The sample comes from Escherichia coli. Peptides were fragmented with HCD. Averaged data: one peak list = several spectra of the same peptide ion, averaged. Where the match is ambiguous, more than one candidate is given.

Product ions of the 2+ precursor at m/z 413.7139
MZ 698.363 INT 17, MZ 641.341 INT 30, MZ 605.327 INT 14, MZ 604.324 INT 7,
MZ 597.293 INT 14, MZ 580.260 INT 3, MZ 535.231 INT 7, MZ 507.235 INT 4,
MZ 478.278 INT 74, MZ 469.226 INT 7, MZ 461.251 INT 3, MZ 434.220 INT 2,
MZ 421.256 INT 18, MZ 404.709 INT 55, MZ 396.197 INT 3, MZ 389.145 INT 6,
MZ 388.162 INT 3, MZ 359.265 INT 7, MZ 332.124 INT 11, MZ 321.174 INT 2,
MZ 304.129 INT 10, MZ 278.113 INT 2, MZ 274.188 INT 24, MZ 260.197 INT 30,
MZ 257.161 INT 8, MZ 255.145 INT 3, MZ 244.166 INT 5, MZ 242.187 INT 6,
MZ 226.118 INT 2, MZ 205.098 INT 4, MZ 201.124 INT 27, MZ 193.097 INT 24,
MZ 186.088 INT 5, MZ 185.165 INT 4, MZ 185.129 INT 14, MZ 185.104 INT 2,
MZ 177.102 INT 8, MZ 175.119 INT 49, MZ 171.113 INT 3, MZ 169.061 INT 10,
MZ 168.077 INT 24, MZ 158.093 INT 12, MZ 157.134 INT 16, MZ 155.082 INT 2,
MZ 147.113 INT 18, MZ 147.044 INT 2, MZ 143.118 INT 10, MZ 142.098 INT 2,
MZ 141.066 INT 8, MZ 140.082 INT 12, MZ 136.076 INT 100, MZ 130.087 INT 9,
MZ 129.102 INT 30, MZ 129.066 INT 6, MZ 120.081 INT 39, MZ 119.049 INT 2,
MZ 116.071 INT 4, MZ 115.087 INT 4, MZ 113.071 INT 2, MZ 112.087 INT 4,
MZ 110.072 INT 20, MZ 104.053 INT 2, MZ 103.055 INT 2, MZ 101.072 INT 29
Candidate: QGYGFVR [firm, 99%]
Monoisotopic mass: 825.4133 Da; Explained intensity: 61%; Protein match: Periplasmic alpha-amylase (malS, P25718); Protein positions: 655-661; Stretches of unproven order: none
Ion assignments: 175.119 is y1, 274.188 is y2, 421.256 is y3, 478.278 is y4, 641.341 is y5, 321.174 is y5++, 698.363 is y6, 186.088 is b2, 257.161 is y2-NH3, 461.251 is y4-NH3, 168.077 is b2-H2O, 169.061 is b2-NH3, 332.124 is b3-NH3, 388.162 is b4-H2O, 389.145 is b4-NH3, 535.231 is b5-H2O, 101.072 is a1, 158.093 is a2, 404.709 is parent-H2O++, 177.102 is int GF-CO, 205.098 is int GF, 278.113 is int GYG, 112.087 is immonium R-NH3, 120.081 is immonium F, 136.076 is immonium Y